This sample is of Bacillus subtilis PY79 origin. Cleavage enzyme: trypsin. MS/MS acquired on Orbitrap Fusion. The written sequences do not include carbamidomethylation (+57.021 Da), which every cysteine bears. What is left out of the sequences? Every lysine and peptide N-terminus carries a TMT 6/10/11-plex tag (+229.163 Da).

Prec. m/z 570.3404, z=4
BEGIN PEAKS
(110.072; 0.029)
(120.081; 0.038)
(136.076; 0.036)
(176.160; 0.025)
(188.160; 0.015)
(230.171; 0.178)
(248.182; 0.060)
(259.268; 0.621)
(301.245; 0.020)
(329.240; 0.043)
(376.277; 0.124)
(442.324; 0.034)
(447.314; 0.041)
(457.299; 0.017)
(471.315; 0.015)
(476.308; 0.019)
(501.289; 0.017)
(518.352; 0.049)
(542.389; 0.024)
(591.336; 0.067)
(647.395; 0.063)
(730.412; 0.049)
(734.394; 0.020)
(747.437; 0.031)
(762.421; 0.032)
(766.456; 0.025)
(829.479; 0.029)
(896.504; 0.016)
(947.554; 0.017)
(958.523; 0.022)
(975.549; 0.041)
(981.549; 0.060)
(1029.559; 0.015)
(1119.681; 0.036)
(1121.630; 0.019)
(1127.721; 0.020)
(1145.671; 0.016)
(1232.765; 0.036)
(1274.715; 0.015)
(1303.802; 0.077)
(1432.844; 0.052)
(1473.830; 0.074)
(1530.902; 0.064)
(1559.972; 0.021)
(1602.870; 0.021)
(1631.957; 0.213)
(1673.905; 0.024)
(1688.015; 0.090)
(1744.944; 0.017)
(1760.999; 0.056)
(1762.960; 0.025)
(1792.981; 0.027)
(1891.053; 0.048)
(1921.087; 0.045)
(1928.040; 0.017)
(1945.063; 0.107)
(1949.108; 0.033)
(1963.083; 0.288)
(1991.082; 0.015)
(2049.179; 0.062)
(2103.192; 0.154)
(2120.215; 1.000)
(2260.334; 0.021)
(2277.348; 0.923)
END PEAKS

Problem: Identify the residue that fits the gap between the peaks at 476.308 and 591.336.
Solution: With a residue mass of 115.027, aspartate (D) matches the gap of 115.028.

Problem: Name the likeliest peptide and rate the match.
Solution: VFDRVEALKDEAAK
Confidence: confident

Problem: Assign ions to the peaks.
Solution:
1631.957,b10
230.171,tag ion
376.277,y1
1688.015,y11
1303.802,y8
591.336,b3
647.395,y4
1760.999,b11
1432.844,y9
730.412,b4-17
518.352,y3
329.240,b1
447.314,y2
975.549,b6
120.081,immonium F
1232.765,y7
1119.681,y6
762.421,y5
747.437,b4
829.479,b5-17
766.456,y10(2+)
542.389,internal ALK
958.523,b6-17
301.245,a1
476.308,b2
947.554,a6
1029.559,b7-17

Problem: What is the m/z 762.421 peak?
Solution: m/z 762.421 represents y5, namely the last 5 residues (DEAAK), charge 1+.

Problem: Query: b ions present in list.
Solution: b1, b2, b3, b4, b6, b10 and b11.

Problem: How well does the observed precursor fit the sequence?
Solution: The m/z should be 570.3398 in theory, so the error is +1.0 ppm.